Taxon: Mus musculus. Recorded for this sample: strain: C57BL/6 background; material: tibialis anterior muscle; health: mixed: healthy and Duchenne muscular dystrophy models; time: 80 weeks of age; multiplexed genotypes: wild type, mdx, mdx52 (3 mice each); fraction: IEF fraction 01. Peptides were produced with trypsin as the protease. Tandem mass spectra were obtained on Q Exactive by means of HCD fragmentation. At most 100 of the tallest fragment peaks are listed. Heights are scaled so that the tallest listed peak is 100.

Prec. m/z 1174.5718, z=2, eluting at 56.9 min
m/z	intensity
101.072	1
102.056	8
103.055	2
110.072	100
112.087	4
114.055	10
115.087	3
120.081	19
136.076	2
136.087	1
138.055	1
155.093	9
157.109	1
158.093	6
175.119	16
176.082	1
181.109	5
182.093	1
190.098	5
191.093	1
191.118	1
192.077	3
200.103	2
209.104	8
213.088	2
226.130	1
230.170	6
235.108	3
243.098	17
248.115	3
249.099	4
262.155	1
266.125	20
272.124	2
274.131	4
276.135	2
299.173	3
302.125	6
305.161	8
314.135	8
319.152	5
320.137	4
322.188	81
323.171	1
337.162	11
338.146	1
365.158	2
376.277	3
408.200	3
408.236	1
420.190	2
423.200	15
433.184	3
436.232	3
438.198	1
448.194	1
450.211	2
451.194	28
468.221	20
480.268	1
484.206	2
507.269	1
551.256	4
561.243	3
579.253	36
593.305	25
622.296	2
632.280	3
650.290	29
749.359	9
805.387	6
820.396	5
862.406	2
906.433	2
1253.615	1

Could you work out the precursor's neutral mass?
A neutral mass of 2347.129 Da follows from (m/z − 1.00728) × 2.

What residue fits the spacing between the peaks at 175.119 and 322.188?
That is a gap of 147.069, so it matches phenylalanine (F) (residue mass 147.068).

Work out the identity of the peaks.
y(1) +R 175.119; y(2) +F 322.188; y(5) +GVD 593.305; y(7) +PD 805.387; y(8) +T 906.433; y(11) +FTV 1253.615; b(1) +[Acetyl]-A 114.055; b(2) +E 243.098; b(3) +A 314.135; b(4) +H 451.194; b(5) +Q 579.253; b(6) +A 650.290; b(7) +V 749.359; b(8) +A 820.396; y(1)-H2O 157.109; y(1)-NH3 158.093; y(2)-NH3 305.161; y(3)-NH3 420.190; b(4)-H2O 433.184; b(5)-H2O 561.243; b(6)-H2O 632.280; a(4) 423.200; a(5) 551.256; a(6) 622.296; internal AH-CO 181.109; internal QA 200.103; internal AH 209.104; internal PD 213.088; internal HQ 266.125; internal DGV 272.124; internal FQ 276.135; internal QAV 299.173; internal EAH-H2O 320.137; internal AHQ 337.162; internal EAH 338.146; internal AHQA 408.200; internal HQAV 436.232; internal PDGVD 484.206; immonium Q 101.072; immonium E 102.056; immonium H 110.072; immonium R-NH3 112.087; immonium F 120.081

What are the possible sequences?
[Acetyl]-AEAHQAVAFQFTVTPDGVDFR
Certainty: 99%

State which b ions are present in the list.
b1, b2, b3, b4, b5, b6, b7 and b8.

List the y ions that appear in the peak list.
y1, y2, y5, y7, y8 and y11.